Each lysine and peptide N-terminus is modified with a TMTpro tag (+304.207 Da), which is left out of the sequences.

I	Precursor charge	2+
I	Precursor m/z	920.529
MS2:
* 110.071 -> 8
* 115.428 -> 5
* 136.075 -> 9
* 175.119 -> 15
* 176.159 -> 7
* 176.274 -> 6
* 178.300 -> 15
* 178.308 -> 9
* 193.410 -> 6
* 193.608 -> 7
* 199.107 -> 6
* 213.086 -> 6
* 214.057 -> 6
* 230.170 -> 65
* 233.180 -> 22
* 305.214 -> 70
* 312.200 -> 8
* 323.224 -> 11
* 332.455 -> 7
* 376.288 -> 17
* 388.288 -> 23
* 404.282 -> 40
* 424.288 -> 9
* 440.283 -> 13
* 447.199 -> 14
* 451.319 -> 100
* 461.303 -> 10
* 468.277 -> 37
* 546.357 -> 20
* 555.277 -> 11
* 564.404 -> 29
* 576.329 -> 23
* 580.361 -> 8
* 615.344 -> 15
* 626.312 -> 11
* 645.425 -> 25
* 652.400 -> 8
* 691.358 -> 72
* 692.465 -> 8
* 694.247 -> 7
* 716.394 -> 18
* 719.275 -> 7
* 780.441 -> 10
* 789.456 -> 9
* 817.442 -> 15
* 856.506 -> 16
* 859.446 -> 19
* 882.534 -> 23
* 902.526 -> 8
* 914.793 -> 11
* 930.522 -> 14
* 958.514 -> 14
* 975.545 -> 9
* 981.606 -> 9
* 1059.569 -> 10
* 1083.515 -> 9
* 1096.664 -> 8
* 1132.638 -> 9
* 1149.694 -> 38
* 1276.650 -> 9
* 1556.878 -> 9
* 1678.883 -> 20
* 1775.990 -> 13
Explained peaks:
y1: 451.319
y2: 564.404
y3: 692.465
y4: 882.534
y5: 981.606
y7: 1149.694
b1: 404.282
b2: 461.303
b3: 576.329
b4: 691.358
b6: 859.446
b7: 958.514
b9: 1276.650
a1: 376.288
a7: 930.522
whole tag: 305.214
Plausible peptides:
1) VGDDPAVW[Trp->Kynurenin]QLK (confidence 0.90)
Molecular formula: C71[13C]14H136N16[15N]4O24; Calculated mass: 1839.0387 Da; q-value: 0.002; Order not shown by the fragments: P5-A6

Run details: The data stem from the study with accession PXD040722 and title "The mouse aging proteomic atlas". The sample analysed here came from Mus musculus. Experimental condition: strain: C57BL/6J; genotype: wild type; mixed in run: ages 6, 15, 24 and 30 months. Proteins were subjected to digestion with trypsin. Mass spectrometer: Orbitrap Fusion Lumos.